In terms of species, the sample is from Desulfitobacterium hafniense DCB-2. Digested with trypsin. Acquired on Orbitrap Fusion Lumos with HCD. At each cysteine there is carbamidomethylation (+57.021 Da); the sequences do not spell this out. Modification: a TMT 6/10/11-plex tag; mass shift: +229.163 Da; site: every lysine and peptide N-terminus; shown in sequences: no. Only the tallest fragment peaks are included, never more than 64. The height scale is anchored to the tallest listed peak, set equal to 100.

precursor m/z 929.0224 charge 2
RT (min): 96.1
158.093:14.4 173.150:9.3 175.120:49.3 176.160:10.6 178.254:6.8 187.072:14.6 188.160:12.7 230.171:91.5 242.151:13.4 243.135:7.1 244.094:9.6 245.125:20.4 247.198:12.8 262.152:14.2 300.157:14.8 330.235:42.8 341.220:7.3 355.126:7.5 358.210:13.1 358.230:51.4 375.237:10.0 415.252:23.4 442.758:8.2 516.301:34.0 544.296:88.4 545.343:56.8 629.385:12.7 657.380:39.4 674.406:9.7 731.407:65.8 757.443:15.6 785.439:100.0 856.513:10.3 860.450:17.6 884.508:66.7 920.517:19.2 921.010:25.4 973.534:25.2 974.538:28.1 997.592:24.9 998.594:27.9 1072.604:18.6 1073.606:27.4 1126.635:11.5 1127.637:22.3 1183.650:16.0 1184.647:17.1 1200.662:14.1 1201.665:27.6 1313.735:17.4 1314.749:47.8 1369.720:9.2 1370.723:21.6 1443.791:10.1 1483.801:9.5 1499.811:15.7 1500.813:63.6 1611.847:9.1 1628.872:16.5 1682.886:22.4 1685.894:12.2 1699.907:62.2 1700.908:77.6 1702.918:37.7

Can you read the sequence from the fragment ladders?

Neutral mass 1856.030 Da (precursor m/z 929.0224, 2+).

The y ions, taken from the C-terminus, build up from water plus a proton (19.018):
y1 175.120: +156.102 = R
y2 262.152: +87.032 = S
y3 375.237: +113.085 = L/I
y5 545.343: +170.106 = possibly A + V, or G + L/I
y? 731.407: +186.064 = possibly W, or A + D, or E + G
y? 860.450: +129.043 = E
y? 973.534: +113.084 = L/I
y? 1072.604: +99.070 = V
y? 1200.662: +128.058 = Q
y? 1499.811: +299.149 = possibly L/I + W
Going from the last y ion to the whole peptide (MH+): 357.23 = Q with the terminal +229.16

Stepping through the b ions from the N-terminus, beginning from a proton (1.007):
b1 358.230: +357.223 = Q with the terminal +229.16
b2 415.252: +57.022 = G
b3 544.296: +129.044 = E
b4 657.380: +113.084 = L/I
b5 785.439: +128.059 = Q
b6 884.508: +99.069 = V
b7 997.592: +113.084 = L/I
b8 1126.635: +129.043 = E
b9 1183.650: +57.015 = G
b? 1369.720: +186.070 = possibly W, or A + D, or E + G

b 1183.650 plus y 545.343 differs from the neutral mass plus two protons by 129.05 = E
b 1369.720 plus y 545.343 differs from the neutral mass plus two protons by 57.02 = G
b 1369.720 plus y 375.237 differs from the neutral mass plus two protons by 113.09 = L/I

QGELQVIEGEGLLSR is the matched peptide, and its calculated mass is 1856.021 Da. These steps cannot tell L from I.

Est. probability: 0.99
Annotated peaks: 158.093 is y(1)-NH3; 175.120 is y(1); 187.072 is internal GE; 230.171 is tag ion; 242.151 is internal LQ; 243.135 is internal EL; 244.094 is internal GEG; 245.125 is y(2)-NH3; 262.152 is y(2); 300.157 is internal GEL; 330.235 is a(1); 341.220 is internal LQV; 358.210 is y(3)-NH3; 358.230 is b(1); 375.237 is y(3); 415.252 is b(2); 516.301 is a(3); 544.296 is b(3); 545.343 is y(5); 629.385 is a(4); 657.380 is b(4); 731.407 is y(7); 757.443 is a(5); 785.439 is b(5); 856.513 is a(6); 860.450 is y(8); 884.508 is b(6); 973.534 is y(9); 974.538 is y(9) isotope; 997.592 is b(7); 998.594 is b(7) isotope; 1072.604 is y(10); 1126.635 is b(8); 1183.650 is b(9); 1184.647 is b(9) isotope; 1200.662 is y(11); 1369.720 is b(11); 1499.811 is y(14)